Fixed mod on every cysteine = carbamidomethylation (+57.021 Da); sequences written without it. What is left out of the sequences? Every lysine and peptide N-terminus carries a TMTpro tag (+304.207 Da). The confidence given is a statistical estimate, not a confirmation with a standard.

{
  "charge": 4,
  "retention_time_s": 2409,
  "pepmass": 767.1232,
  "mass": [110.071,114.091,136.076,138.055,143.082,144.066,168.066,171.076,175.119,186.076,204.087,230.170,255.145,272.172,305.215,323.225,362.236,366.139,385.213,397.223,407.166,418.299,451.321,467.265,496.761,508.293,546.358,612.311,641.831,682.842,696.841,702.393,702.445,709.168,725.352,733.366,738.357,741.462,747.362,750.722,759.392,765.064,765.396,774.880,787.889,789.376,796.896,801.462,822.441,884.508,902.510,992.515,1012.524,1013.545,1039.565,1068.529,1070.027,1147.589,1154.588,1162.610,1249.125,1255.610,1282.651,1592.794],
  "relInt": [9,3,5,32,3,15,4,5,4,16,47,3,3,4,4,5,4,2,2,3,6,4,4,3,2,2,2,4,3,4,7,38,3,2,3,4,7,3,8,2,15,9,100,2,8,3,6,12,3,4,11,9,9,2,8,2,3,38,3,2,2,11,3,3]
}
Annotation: 175.119 [y1+], 272.172 [y2+], 702.393 [y6+], 801.462 [y7+], 902.510 [y8+], 1039.565 [y9+], 1154.588 [y10+], 1282.651 [y11+], 641.831 [y11++], 418.299 [b1+], 546.358 [b2+], 1012.524 [b6+], 1255.610 [b8+], 696.841 [b9++], 747.362 [b10++], 1592.794 [b11+], 796.896 [b11++], 255.145 [y2-NH3+], 884.508 [y8-H2O+], 738.357 [b10-H2O++], 787.889 [b11-H2O++], 138.055 [HexNAc fragment], 144.066 [HexNAc fragment], 168.066 [HexNAc-2H2O], 186.076 [HexNAc-H2O], 204.087 [HexNAc], 366.139 [HexHexNAc], 765.396 [Y0+++], 1147.589 [Y0++], 1249.125 [Y1++], 110.071 [imm(H)], 136.076 [imm(Y)], 305.215 [tag ion]
ID: IQSTYDQDHTVPAYVPR and O-linked sugar of composition HexNAc3Hex1 (+771.291 Da), position not fixed by the fragments
Chance of being right: 90%

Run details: The sample originates from Homo sapiens. Sample details: material: aortic valve leaflet; extract: guanidine HCl extract, glycopeptide enriched (HILIC-Z); multiplexed groups: control valve, noncalcified and calcified regions of diseased valve, pooled reference. The proteins had been digested by trypsin. Acquisition details: instrument Orbitrap Ascend, fragmentation HCD.